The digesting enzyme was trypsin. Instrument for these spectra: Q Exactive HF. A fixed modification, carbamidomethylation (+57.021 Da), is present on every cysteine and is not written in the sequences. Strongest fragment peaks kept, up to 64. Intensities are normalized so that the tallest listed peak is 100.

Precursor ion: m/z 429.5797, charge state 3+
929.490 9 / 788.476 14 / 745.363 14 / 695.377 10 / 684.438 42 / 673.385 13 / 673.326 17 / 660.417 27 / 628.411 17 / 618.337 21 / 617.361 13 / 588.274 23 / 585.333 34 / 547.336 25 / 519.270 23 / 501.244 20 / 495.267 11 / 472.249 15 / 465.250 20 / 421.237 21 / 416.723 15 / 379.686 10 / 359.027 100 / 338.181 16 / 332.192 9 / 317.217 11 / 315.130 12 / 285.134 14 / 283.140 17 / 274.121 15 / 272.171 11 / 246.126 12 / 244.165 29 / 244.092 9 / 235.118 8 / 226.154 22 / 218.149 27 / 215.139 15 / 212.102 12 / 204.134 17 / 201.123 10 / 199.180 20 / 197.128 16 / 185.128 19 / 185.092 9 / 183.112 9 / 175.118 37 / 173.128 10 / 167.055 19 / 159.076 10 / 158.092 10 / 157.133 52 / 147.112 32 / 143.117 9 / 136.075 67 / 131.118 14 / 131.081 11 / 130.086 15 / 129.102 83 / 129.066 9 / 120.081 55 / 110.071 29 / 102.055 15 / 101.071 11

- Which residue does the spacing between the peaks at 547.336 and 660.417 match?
  The separation is 113.081, consistent with leucine or isoleucine (L/I) at residue mass 113.084.

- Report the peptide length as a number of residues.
  It contains 11 residues.

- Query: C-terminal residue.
  Lysine, written K.

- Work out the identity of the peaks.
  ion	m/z
y1	147.112
y2	244.165
y4	547.336
y5	660.417
y6	788.476
b2	185.128
y1-H2O	129.102
y1-NH3	130.086
y2-H2O	226.154
a2	157.133
immonium Q	101.071
immonium E	102.055
immonium F	120.081

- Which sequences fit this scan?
  LAENAQLFRPK, high

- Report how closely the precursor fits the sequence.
  The expected m/z is 429.5787, making the error +2.3 ppm.

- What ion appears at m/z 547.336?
  The ion y4 gives the peak at m/z 547.336; it corresponds to the last 4 residues (FRPK), charge 1+.